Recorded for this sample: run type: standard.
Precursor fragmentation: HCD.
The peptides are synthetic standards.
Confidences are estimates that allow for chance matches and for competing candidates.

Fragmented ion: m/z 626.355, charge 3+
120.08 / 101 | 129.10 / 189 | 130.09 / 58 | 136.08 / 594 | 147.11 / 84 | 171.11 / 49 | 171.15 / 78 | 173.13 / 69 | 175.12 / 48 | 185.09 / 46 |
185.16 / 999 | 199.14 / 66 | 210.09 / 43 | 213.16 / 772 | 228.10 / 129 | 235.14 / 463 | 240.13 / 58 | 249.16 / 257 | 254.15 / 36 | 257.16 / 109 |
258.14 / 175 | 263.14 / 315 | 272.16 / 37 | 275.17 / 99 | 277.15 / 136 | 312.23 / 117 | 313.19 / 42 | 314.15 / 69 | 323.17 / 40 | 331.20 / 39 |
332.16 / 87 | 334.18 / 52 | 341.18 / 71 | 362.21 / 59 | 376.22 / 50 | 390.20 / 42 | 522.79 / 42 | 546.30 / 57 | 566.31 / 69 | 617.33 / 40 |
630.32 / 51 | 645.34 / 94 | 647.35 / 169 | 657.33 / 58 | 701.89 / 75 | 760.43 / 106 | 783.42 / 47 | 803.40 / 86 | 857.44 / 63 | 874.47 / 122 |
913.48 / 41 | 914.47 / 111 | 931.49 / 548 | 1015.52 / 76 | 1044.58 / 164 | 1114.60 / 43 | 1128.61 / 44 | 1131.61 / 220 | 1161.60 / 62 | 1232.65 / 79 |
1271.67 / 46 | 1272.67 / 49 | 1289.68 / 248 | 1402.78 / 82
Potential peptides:
1. IVVYLGTSLGNITRDQK - high, 99%
Formula: C83H141N23O26 | Explained intensity: 85% | Observed mass: 1876.043 Da
Peak assignments:
147.11	y(1)
275.17	y(2)
390.20	y(3)
546.30	y(4)
647.35	y(5)
760.43	y(6)
874.47	y(7)
931.49	y(8)
1044.58	y(9)
522.79	y(9)^2+
1131.61	y(10)
566.31	y(10)^2+
1232.65	y(11)
1289.68	y(12)
645.34	y(12)^2+
1402.78	y(13)
701.89	y(13)^2+
783.42	y(14)^2+
213.16	b(2)
312.23	b(3)
129.10	y(1)-H2O
130.09	y(1)-NH3
257.16	y(2)-H2O
258.14	y(2)-NH3
630.32	y(5)-NH3
857.44	y(7)-NH3
913.48	y(8)-H2O
914.47	y(8)-NH3
1271.67	y(12)-H2O
185.16	a(2)
171.11	int. LG
171.15	int. VV-CO
199.14	int. VV
235.14	int. VY-CO
249.16	int. YL-CO
254.15	int. LGT-H2O
263.14	int. VY
272.16	int. LGT
277.15	int. YL
334.18	int. YLG
362.21	int. VVY
376.22	int. VYL
136.08	immonium Y
1272.67	y(12)-H2O M+1